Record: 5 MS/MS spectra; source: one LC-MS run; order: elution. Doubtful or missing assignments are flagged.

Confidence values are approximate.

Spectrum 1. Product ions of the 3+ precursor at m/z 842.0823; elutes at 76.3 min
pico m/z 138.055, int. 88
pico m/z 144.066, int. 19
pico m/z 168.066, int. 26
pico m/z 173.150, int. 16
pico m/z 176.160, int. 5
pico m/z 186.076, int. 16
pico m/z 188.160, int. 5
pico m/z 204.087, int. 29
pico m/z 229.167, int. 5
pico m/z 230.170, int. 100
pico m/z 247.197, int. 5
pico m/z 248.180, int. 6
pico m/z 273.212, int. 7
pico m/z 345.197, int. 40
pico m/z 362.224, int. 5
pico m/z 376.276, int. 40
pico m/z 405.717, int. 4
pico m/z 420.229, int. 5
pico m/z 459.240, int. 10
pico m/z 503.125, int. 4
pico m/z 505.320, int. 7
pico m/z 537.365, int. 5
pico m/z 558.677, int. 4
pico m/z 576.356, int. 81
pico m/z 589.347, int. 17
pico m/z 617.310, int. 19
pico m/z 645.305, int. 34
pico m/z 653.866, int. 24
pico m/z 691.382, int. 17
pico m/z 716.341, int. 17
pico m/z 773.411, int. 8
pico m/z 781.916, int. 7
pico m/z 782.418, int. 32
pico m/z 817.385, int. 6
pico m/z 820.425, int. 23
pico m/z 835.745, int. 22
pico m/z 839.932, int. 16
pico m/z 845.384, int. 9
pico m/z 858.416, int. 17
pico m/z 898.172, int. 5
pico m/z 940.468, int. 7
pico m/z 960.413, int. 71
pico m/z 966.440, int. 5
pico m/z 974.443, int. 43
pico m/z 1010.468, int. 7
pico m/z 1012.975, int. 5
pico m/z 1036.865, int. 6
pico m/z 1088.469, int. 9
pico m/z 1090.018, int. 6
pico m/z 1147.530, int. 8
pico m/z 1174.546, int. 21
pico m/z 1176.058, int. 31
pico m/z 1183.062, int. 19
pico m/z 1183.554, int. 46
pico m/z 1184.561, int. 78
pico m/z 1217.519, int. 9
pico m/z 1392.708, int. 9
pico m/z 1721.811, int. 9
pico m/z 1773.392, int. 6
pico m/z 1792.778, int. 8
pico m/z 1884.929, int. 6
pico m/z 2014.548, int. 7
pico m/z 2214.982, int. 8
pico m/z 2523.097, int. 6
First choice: [TMT6plex]-DNGEAEDQEEK[TMT6plex]EDAEK[TMT6plex] via the M+1 peak
Posterior probability: 99%
Mods: a TMT 6/10/11-plex tag on the N-terminus, a TMT 6/10/11-plex tag on K11 and a TMT 6/10/11-plex tag on K16 | Calculated monoisotopic mass: 2522.2229 Da | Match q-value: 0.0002 | Protein: SRSF protein kinase 2 (SRPK2, P78362)
Fragment assignments:
m/z 230.170: whole tag
m/z 345.197: b1
m/z 376.276: y1
m/z 459.240: b2
m/z 505.320: y2
m/z 576.356: y3
m/z 589.347: y6^2
m/z 617.310: a4
m/z 645.305: b4
m/z 653.866: y7^2
m/z 691.382: y4
m/z 716.341: b5
m/z 773.411: y9-H2O^2
m/z 782.418: y9^2
m/z 817.385: a6
m/z 820.425: y5
m/z 835.745: precursor-H2O^3
m/z 839.932: y10^2
m/z 845.384: b6
m/z 960.413: b7
m/z 974.443: b13^2
m/z 1088.469: b8
m/z 1090.018: y15^2
m/z 1217.519: b9

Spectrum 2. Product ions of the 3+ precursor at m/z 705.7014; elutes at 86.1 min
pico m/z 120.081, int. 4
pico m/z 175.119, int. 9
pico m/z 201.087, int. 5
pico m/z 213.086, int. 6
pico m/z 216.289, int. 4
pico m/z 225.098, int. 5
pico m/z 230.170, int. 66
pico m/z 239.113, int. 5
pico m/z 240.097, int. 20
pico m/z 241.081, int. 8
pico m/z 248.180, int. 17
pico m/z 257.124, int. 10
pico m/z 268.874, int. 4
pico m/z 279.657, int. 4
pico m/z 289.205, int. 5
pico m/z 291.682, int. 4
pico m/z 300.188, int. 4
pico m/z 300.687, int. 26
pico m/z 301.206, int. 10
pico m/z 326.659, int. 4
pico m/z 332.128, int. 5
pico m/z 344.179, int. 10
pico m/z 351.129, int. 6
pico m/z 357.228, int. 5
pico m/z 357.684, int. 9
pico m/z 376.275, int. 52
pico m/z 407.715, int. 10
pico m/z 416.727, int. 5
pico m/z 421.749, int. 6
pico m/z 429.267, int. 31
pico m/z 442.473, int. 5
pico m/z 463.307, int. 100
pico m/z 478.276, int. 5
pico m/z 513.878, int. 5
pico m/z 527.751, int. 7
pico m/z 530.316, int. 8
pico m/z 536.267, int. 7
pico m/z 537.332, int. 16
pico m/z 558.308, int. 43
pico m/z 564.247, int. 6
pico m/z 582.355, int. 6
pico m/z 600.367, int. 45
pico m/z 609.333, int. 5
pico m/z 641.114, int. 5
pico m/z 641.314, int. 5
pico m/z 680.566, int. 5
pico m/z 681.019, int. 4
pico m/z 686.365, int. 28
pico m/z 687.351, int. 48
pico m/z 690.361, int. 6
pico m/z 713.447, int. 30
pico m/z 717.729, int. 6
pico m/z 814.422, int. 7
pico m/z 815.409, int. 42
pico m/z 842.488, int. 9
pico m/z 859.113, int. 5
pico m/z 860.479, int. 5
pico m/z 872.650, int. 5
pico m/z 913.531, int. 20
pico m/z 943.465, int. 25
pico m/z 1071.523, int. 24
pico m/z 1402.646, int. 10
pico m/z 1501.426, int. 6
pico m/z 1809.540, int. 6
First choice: [TMT6plex]-AQEQ[Deamidated]QQQMAELHSK[TMT6plex]
Posterior probability: 50%
Could also be: [TMT6plex]-AQEQQQ[Deamidated]QMAELHSK[TMT6plex] - 30%; [TMT6plex]-AQEQQ[Deamidated]QQMAELHSK[TMT6plex] - 15%
These differ only in where the modification sits.
Protein: Ribosome-binding protein 1 (RRBP1, Q9P2E9)
Fragment assignments (first sequence):
m/z 201.087: internal-AE
m/z 225.098: internal-HS
m/z 230.170: whole tag
m/z 257.124: internal-QQ
m/z 291.682: y3-H2O^2
m/z 300.687: y3^2
m/z 301.206: b1
m/z 332.128: internal-MAE
m/z 357.228: y4^2
m/z 376.275: y1
m/z 421.749: y5^2
m/z 429.267: b2
m/z 463.307: y2
m/z 530.316: a3
m/z 558.308: b3
m/z 582.355: y3-H2O
m/z 600.367: y3
m/z 687.351: b4
m/z 713.447: y4
m/z 815.409: b5
m/z 842.488: y5
m/z 913.531: y6
m/z 943.465: b6
m/z 1071.523: b7
m/z 1402.646: b10

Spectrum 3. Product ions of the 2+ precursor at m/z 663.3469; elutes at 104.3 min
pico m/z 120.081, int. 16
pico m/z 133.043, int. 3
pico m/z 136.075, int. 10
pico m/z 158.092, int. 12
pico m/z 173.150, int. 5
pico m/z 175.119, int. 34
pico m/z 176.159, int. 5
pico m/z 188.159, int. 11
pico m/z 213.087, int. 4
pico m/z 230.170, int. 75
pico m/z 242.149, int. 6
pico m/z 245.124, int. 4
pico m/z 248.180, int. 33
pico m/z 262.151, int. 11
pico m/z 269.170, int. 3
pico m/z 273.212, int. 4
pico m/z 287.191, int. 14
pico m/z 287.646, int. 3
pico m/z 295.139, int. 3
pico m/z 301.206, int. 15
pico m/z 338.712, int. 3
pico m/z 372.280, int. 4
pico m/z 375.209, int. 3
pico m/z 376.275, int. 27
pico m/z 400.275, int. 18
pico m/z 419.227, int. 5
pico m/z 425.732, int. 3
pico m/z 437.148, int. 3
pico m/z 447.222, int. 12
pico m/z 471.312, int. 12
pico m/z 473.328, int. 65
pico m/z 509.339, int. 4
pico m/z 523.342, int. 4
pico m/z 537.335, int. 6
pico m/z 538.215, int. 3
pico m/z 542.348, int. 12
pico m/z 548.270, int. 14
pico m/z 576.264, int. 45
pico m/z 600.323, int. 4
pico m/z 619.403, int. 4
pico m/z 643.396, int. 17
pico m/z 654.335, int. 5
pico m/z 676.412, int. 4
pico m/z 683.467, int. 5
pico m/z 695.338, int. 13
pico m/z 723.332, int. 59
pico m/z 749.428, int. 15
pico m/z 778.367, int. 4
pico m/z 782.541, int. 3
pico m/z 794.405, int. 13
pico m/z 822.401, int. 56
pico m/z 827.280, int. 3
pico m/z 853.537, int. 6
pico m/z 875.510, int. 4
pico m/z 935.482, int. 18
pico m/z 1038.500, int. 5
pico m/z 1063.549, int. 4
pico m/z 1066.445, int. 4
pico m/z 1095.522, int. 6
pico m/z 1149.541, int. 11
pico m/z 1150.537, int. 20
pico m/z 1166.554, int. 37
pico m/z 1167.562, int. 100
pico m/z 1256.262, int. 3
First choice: [TMT6plex]-GC[Carbamidomethyl]EFVLQSR via the M+1 peak
Posterior probability: 99%
Mods: a TMT 6/10/11-plex tag on the N-terminus and carbamidomethylation on C2 | Calculated monoisotopic mass: 1323.6808 Da | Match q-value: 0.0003 | Protein: Calcium-activated chloride channel regulator 1 (CLCA1, A8K7I4)
Fragment assignments:
m/z 120.081: F immonium
m/z 133.043: C(cam) immonium
m/z 158.092: y1-NH3
m/z 175.119: y1
m/z 230.170: whole tag
m/z 245.124: y2-NH3
m/z 262.151: y2
m/z 287.191: b1
m/z 419.227: a2
m/z 437.148: internal-C[Carbamidomethyl]EF
m/z 447.222: b2
m/z 548.270: a3
m/z 576.264: b3
m/z 654.335: precursor-NH3^2
m/z 695.338: a4
m/z 723.332: b4
m/z 749.428: y6
m/z 794.405: a5
m/z 822.401: b5
m/z 935.482: b6
m/z 1038.500: y8
m/z 1063.549: b7

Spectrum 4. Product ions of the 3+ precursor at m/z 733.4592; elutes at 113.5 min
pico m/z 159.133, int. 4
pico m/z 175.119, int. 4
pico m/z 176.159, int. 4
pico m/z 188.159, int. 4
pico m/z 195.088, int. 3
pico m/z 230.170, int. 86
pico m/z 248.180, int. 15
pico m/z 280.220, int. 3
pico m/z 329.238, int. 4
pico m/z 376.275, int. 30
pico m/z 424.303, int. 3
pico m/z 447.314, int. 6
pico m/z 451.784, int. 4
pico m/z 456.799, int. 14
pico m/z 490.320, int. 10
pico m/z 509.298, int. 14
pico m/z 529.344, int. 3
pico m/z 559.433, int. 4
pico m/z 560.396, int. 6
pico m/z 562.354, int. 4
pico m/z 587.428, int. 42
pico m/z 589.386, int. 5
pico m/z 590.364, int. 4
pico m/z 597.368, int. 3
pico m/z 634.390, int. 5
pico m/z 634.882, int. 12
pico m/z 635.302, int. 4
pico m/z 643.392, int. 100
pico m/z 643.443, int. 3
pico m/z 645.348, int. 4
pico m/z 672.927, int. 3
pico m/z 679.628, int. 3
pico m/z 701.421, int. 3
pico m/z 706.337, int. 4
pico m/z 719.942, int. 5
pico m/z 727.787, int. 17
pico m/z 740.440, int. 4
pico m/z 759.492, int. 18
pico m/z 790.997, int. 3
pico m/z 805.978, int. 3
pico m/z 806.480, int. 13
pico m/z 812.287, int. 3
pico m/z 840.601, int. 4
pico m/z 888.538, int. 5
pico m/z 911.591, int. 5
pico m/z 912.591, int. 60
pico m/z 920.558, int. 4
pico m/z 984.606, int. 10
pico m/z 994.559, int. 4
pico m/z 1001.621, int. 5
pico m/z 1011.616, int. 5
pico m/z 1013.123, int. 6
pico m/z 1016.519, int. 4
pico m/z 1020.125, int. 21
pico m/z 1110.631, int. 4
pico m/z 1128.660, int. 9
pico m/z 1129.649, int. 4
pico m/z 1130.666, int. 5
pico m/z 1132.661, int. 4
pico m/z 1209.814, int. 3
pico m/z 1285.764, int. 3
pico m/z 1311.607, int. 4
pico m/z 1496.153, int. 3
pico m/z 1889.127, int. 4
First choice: [TMT6plex]-K[TMT6plex]PIDQRLEGIVNK[TMT6plex] via the M+1 peak
Posterior probability: 99%
Mods: a TMT 6/10/11-plex tag on the N-terminus, a TMT 6/10/11-plex tag on K1 and a TMT 6/10/11-plex tag on K13 | Calculated monoisotopic mass: 2196.3563 Da | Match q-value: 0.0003 | Protein: 26S proteasome non-ATPase regulatory subunit 1 (PSMD1, Q99460)
Fragment assignments:
m/z 230.170: whole tag
m/z 376.275: y1
m/z 456.799: b4^2
m/z 490.320: y2
m/z 559.433: a1
m/z 587.428: b1
m/z 589.386: y3
m/z 590.364: b6-NH3^2
m/z 634.390: y9-H2O^2
m/z 634.882: y9-NH3^2
m/z 643.392: y9^2
m/z 719.942: b8^2
m/z 759.492: y5
m/z 805.978: y12^2
m/z 806.480: y12^2 M+1
m/z 888.538: y6
m/z 912.591: b4
m/z 1001.621: y7

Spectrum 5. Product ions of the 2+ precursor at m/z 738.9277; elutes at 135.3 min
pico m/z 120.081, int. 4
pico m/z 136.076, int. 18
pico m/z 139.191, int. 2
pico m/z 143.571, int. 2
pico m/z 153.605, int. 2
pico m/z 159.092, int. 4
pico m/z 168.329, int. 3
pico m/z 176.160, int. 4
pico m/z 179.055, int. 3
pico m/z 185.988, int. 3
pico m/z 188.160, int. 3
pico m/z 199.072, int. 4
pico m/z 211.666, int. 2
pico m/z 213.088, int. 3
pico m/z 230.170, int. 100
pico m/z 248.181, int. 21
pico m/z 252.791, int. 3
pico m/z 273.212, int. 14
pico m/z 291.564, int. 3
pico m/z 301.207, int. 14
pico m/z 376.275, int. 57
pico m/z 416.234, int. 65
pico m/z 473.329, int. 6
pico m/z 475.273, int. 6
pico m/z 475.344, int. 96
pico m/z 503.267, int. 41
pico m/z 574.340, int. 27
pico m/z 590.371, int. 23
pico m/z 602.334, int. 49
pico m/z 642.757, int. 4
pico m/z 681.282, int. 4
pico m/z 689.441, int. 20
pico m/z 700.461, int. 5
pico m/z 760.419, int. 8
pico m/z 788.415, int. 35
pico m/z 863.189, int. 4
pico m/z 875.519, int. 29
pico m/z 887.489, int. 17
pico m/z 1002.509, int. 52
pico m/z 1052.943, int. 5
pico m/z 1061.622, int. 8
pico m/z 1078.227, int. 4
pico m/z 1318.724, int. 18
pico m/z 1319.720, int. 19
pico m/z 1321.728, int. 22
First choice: [TMT6plex]-ADSVWVDVK[TMT6plex]
Posterior probability: 99%
Mods: a TMT 6/10/11-plex tag on the N-terminus and a TMT 6/10/11-plex tag on K9 | Calculated monoisotopic mass: 1475.8390 Da | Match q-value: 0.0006
Fragment assignments:
m/z 159.092: W immonium
m/z 230.170: whole tag
m/z 273.212: a1
m/z 301.207: b1
m/z 376.275: y1
m/z 416.234: b2
m/z 475.273: a3
m/z 475.344: y2
m/z 503.267: b3
m/z 574.340: a4
m/z 590.371: y3
m/z 602.334: b4
m/z 689.441: y4
m/z 760.419: a5
m/z 788.415: b5
m/z 875.519: y5
m/z 887.489: b6
m/z 1002.509: b7
m/z 1061.622: y7

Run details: The sample originates from Homo sapiens. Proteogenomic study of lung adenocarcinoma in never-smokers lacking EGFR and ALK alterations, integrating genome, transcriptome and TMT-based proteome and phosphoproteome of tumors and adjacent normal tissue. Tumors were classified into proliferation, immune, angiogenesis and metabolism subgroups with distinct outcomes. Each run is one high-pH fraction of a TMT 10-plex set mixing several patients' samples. The proteins had been digested by trypsin. Mass spectrometer: Q Exactive. Fragmentation method: HCD.